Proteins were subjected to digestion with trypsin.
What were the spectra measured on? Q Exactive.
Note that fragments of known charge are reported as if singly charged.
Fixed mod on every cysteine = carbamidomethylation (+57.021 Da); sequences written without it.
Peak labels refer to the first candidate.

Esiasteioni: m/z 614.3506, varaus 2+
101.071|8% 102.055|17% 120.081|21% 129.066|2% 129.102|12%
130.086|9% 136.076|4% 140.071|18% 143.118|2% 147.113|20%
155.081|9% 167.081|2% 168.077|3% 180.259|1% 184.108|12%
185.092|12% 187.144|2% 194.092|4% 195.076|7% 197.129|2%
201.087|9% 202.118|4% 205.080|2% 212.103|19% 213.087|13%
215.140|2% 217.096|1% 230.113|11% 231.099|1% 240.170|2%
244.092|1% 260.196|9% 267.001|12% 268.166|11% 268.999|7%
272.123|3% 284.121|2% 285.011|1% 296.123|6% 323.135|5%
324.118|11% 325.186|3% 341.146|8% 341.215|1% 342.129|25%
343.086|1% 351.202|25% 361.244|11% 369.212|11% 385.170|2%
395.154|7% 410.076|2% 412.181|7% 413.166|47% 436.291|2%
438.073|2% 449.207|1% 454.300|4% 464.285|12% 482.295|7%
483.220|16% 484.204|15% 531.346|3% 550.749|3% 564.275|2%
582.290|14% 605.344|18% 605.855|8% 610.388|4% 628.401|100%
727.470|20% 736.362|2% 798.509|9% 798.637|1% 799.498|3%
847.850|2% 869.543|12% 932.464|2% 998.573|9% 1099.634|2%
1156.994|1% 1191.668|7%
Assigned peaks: y1 +K = 147.11; y2 +I = 260.20; y3 +T = 361.24; y5 +GL = 531.35; y6 +P = 628.40; y7 +V = 727.47; y8 +A = 798.51; y9 +A = 869.54; y11 +TE = 1099.63; b2 +QT = 230.11; y1-H2O = 129.10; y1-NH3 = 130.09; y6-H2O = 610.39; b2-H2O = 212.10; b2-NH3 = 213.09; b3-H2O = 341.15; b3-NH3 = 342.13; b4-H2O = 412.18; b4-NH3 = 413.17; b5-H2O = 483.22; b5-NH3 = 484.20; b6-H2O = 582.29; b8-H2O = 736.36; a1 = 101.07; a2 = 202.12; precursor-H2O^2 = 605.34; PG internal = 155.08; LT-CO internal = 187.14; VP internal = 197.13; EA internal = 201.09; LT internal = 215.14; TE internal = 231.10; AVP internal = 268.17; EAA internal = 272.12; AVPG internal = 325.19; PGLT internal = 369.21; PGLTI internal = 482.30; imm. E = 102.06
Likeliest peptide: QTEAAVPGLTIK, 0.99
Calculated mass: 1226.6871 Da; Share of listed intensity explained: 68%; Bond coverage: 10 of 11; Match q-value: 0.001; Residues the ladder does not order: G8-L9